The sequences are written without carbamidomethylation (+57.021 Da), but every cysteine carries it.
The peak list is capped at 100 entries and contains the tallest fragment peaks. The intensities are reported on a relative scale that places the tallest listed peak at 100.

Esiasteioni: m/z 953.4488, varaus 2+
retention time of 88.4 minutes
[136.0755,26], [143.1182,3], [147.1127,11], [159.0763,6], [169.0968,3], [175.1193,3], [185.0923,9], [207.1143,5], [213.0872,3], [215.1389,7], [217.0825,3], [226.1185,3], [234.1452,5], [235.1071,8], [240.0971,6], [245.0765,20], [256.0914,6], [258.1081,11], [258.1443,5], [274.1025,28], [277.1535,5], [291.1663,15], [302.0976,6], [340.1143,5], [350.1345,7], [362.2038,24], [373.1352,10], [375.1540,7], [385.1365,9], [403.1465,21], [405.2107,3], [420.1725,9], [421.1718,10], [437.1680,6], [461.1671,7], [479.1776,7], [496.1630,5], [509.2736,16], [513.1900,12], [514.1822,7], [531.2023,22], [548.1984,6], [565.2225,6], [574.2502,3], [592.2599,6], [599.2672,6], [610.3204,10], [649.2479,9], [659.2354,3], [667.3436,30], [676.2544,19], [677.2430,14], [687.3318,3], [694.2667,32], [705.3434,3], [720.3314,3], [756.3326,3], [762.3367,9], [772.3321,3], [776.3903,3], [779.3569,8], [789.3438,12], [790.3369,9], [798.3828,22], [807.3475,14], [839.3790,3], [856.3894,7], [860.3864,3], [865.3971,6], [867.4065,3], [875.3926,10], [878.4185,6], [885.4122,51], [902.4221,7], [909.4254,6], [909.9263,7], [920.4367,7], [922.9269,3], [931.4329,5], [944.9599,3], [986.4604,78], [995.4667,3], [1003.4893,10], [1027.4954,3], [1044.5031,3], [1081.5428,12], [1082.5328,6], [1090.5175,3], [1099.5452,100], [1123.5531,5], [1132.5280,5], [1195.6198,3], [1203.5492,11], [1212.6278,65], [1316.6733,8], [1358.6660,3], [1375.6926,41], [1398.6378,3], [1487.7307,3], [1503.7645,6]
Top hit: TGDEQYILTSMGTFAGSK [99%]
Modified residues: none | Molecular formula: C82H128N20O30S | Monoisotopic mass: 1904.8826 Da | Precursor error: +0.2 ppm | Source protein: Ankyrin repeat protein 1 (GL50803_0014254, A8BPT0) | Protein positions: 14-31 | Precursor neutral mass: 1904.883 Da
Matched peaks: 1099.5452: y11; 986.4604: y10; 1212.6278: y12; 885.4122: y9; 1375.6926: y13; 694.2667: b6; 667.3436: y7; 274.1025: b3; 136.0755: immonium Y; 362.2038: y4; 531.2023: b5; 798.3828: y8; 403.1465: b4; 245.0765: int. DE; 676.2544: b6-H2O; 509.2736: y5; 291.1663: y3; 807.3475: b7; 677.2430: b6-NH3; 513.1900: b5-H2O; 789.3438: b7-H2O; 1081.5428: y11-H2O; 258.1081: int. EQ; 147.1127: y1; 421.1718: int. EQY; 610.3204: y6; 373.1352: int. DEQ; 385.1365: b4-H2O; 779.3569: a7; 514.1822: b5-NH3; 920.4367: b8; 902.4221: b8-H2O; 215.1389: int. LT; 375.1540: a4; 240.0971: int. EQ-H2O; 159.0763: b2; 302.0976: int. GDE; 1503.7645: y14; 256.0914: b3-H2O; 234.1452: y2; 277.1535: int. YI; 1358.6660: y13-NH3; 867.4065: y9-H2O; 405.2107: int. QYI; 217.0825: int. DE-CO

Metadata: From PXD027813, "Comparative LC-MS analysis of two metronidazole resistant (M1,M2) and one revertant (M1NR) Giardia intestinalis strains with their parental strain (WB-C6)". The sample was prepared from Giardia lamblia ATCC 50803. The sample: material: trophozoite cells; medium: TYI-S-33; strain: WB-C6; genotype: parental, metronidazole sensitive. Digestion was done with trypsin. The instrument in this experiment was Q Exactive Plus; ions were fragmented by HCD.